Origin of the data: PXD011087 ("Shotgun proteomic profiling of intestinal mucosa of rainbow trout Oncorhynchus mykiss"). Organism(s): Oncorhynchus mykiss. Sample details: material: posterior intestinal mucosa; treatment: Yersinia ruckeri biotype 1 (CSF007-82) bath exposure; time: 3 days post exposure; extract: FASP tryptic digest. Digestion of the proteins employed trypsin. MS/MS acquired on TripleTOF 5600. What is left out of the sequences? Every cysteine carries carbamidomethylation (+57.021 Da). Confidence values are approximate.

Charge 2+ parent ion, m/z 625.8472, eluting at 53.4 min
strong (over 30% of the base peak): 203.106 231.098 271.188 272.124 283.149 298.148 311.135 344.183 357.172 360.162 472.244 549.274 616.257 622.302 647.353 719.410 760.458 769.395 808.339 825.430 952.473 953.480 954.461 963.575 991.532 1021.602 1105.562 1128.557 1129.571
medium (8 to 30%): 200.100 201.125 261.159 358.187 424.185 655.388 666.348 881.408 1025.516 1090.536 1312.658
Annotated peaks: {"261.16": "y2", "231.10": "b2", "344.18": "b3", "647.35": "b5", "203.11": "a2"}
Best candidate: TEIFRVPFNK, 98%
PTMs: none
Formula: C59H91N15O15
Calculated mass: 1249.6819 Da
Explained intensity: 14%
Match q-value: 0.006
Residues the ladder does not order: T1-E2, F4-R5, V6-F8, N9-K10